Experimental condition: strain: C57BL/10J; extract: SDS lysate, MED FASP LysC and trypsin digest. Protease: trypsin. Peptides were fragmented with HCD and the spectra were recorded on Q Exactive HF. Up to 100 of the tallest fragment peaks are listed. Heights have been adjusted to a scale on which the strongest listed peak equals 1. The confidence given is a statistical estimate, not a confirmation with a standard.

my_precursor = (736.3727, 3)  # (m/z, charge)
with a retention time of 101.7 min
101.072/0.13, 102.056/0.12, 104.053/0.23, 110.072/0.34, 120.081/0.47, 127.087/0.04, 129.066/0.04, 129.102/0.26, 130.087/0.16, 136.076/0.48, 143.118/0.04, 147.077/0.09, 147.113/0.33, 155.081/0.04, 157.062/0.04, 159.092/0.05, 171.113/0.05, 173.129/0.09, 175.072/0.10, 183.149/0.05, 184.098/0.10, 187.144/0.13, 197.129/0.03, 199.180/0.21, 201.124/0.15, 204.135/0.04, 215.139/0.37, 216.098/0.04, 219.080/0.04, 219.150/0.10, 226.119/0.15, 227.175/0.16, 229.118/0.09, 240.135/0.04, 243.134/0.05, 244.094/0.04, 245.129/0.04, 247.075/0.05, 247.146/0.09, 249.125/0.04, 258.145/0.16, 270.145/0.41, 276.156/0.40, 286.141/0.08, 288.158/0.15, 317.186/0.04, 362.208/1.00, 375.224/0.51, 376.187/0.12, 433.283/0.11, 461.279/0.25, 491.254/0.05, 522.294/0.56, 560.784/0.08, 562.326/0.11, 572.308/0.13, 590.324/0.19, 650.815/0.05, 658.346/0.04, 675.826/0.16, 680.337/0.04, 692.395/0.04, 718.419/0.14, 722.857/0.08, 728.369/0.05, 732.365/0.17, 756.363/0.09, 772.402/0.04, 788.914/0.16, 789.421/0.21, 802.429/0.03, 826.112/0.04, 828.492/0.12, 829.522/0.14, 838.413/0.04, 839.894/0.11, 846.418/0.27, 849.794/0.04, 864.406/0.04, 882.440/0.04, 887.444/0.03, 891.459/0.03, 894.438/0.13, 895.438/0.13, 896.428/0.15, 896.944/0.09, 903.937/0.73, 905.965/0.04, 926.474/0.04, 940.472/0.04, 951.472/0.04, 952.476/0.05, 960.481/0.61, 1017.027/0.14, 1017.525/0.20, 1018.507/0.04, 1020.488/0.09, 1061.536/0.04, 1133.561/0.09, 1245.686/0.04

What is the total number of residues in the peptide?
Length: 19 residues.

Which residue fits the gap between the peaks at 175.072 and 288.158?
Here the gap is 113.086, a match for leucine or isoleucine (L/I) with its residue mass of 113.084.

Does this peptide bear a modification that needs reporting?
No, none to report.

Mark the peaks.
y1 = 147.113, y9++ = 560.784, y11++ = 675.826, y12++ = 732.365, y13++ = 788.914, y14++ = 846.418, y15++ = 903.937, y16++ = 960.481, y17++ = 1017.027, b2 = 175.072, b3 = 288.158, y1-H2O = 129.102, y1-NH3 = 130.087, y7-NH3 = 887.444, y15-NH3++ = 895.438, y16-H2O++ = 951.472, b2-H2O = 157.062, b3-H2O = 270.145, a2 = 147.077, imm. Q = 101.072, imm. E = 102.056, imm. M = 104.053, y13++ iso1 = 789.421, y17++ iso1 = 1017.525

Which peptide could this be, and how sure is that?
SSLLDDLLTESEDMAQRRK, 99%

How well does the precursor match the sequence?
Calculated m/z: 736.3706; error: +2.9 ppm.